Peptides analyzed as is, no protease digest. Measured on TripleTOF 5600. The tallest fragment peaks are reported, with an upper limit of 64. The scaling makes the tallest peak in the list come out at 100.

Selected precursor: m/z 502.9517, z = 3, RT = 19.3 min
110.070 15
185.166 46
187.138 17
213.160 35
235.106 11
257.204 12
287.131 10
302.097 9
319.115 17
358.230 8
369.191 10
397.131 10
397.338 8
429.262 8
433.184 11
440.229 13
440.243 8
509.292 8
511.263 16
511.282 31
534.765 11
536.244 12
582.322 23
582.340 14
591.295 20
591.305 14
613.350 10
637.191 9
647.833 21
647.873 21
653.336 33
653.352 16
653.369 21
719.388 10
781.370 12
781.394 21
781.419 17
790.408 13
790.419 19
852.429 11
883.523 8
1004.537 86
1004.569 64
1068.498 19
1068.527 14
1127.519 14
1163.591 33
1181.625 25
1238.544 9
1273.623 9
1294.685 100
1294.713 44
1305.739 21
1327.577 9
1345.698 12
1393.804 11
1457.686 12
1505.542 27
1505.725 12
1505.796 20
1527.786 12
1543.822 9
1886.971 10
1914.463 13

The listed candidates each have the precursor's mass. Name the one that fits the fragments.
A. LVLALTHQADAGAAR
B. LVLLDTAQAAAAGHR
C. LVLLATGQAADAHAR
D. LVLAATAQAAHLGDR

Final answer: B, LVLLDTAQAAAAGHR.

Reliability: 0.99
Explained peaks: immonium H (110.070), a2+ (185.166), b2+ (213.160), y4+ (440.243), y5+ (511.282), y11++ (534.765), y6+ (582.322), y12++ (591.305), y7+ (653.352), y8+ (781.394), y9+ (852.429), y11+ (1068.527), y12-H2O+ (1163.591), y12+ (1181.625), y13+ (1294.685)